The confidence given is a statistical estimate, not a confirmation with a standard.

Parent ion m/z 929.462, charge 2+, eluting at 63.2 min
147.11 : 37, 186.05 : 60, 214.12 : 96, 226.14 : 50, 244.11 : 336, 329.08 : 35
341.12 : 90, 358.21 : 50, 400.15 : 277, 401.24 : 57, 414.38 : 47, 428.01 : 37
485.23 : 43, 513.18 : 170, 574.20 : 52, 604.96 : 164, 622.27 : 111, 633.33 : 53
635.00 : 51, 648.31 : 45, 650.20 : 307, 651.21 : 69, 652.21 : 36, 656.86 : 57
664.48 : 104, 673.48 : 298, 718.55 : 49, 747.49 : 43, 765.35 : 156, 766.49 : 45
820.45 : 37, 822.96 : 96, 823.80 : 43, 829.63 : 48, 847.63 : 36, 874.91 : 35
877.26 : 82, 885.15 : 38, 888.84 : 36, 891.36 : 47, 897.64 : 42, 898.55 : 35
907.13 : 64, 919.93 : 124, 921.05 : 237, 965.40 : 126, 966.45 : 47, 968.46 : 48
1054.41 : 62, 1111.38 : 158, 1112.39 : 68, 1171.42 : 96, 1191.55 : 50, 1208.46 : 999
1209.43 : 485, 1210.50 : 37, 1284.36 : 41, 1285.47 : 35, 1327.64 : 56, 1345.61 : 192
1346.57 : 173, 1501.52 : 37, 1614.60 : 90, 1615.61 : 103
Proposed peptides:
  NVDAIHPGYGFLSENPK, probability 99%
Chemical formula: C84H124N22O26
Monoisotopic mass: 1856.9057 Da
Intensity explained: 76%
Bonds covered: 13 of 16
Taxon: Filifactor alocis
Neutral mass: 1856.909 Da
Order not fixed by the main ion series: N1-V2, G10-F11, S13-E14
Fragment ions:
147.11 : 37 "y1", 186.05 : 60 "a2", 214.12 : 96 "b2", 226.14 : 50 "y2-H2O", 244.11 : 336 "y2", 329.08 : 35 "b3"
341.12 : 90 "y3-NH3", 358.21 : 50 "y3", 400.15 : 277 "b4", 401.24 : 57 "b4 isotope", 414.38 : 47 "n/a", 428.01 : 37 "n/a"
485.23 : 43 "a5", 513.18 : 170 "b5", 574.20 : 52 "y5", 604.96 : 164 "y11++", 622.27 : 111 "a6", 633.33 : 53 "b6-NH3"
635.00 : 51 "n/a", 648.31 : 45 "n/a", 650.20 : 307 "b6", 651.21 : 69 "b6 isotope", 652.21 : 36 "n/a", 656.86 : 57 "n/a"
664.48 : 104 "y12-H2O++", 673.48 : 298 "y12++", 718.55 : 49 "n/a", 747.49 : 43 "n/a", 765.35 : 156 "y14++", 766.49 : 45 "n/a"
820.45 : 37 "n/a", 822.96 : 96 "y15++", 823.80 : 43 "n/a", 829.63 : 48 "n/a", 847.63 : 36 "n/a", 874.91 : 35 "n/a"
877.26 : 82 "n/a", 885.15 : 38 "n/a", 888.84 : 36 "n/a", 891.36 : 47 "y8", 897.64 : 42 "n/a", 898.55 : 35 "n/a"
907.13 : 64 "n/a", 919.93 : 124 "n/a", 921.05 : 237 "n/a", 965.40 : 126 "n/a", 966.45 : 47 "n/a", 968.46 : 48 "n/a"
1054.41 : 62 "y9", 1111.38 : 158 "y10", 1112.39 : 68 "y10 isotope", 1171.42 : 96 "b11", 1191.55 : 50 "y11-NH3", 1208.46 : 999 "y11"
1209.43 : 485 "y11 isotope", 1210.50 : 37 "n/a", 1284.36 : 41 "n/a", 1285.47 : 35 "n/a", 1327.64 : 56 "y12-H2O", 1345.61 : 192 "y12"
1346.57 : 173 "y12 isotope", 1501.52 : 37 "n/a", 1614.60 : 90 "b15", 1615.61 : 103 "b15 isotope"

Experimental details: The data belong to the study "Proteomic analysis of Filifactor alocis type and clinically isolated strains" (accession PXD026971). This one is from Filifactor alocis. Sample conditions: material: cells; medium: fastidious anaerobe agar; time: 3 days; extract: tryptic digest (PreOmics iST). The protease here was trypsin. MS/MS on Orbitrap Fusion, fragmentation by HCD. Fragment m/z values are accurate only to about 0.5.